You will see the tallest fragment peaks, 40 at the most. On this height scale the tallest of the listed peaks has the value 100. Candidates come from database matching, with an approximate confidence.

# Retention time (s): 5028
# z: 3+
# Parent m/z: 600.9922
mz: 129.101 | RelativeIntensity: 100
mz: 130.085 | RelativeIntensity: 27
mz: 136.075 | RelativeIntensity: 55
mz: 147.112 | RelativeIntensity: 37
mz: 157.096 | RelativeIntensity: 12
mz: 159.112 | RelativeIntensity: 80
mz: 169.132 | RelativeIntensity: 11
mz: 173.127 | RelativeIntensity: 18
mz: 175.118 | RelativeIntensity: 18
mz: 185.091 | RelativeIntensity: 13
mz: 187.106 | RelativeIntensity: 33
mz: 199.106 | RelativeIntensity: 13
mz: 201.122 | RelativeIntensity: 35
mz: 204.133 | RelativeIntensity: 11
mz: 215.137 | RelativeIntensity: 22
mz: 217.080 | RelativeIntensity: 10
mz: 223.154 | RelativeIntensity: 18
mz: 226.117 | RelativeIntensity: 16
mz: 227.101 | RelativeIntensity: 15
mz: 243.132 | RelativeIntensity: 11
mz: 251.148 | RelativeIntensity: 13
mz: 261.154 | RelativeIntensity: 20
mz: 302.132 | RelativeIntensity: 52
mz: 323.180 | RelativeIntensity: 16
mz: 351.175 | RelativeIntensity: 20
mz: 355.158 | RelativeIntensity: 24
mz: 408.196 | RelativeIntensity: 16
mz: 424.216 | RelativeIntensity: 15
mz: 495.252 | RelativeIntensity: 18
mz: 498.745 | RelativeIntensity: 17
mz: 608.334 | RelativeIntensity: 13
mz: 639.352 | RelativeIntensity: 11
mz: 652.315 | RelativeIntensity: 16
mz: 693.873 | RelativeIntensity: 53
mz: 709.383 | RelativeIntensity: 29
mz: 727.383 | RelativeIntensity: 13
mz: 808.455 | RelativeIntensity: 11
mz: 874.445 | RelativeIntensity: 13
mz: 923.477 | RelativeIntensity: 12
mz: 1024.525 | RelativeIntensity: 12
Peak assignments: [(129.101, "y1-18"), (159.112, "y3^2"), (693.873, "y12^2"), (302.132, "b3"), (147.112, "y1"), (187.106, "b2"), (130.085, "y1-17"), (355.158, "PEQ internal"), (204.133, "y2")]
Possible sequences:
1. SVDIPEQIQLHSHLGK [probable]
Mods: none; Error: +1.0 ppm; Organism: Sparus aurata; Measured neutral mass: 1799.955 Da; Order not fixed by the main ion series: S1-V2, P5-H13
Probable second peptide in the scan: GGVHGPFKTDVTLAYNK [z=3] - y2 261.154, b4 351.175, b5 408.196, y3 424.216, y4 495.252, y5 608.334, b7 652.315, y6 709.383, y7 808.455, y8 923.477, y9 1024.525

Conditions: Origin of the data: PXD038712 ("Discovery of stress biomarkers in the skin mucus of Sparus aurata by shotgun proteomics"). The biological material was derived from Sparus aurata. Sample conditions: material: skin mucus; treatment: repeated net-handling. Protease: trypsin. These spectra were measured on Q Exactive.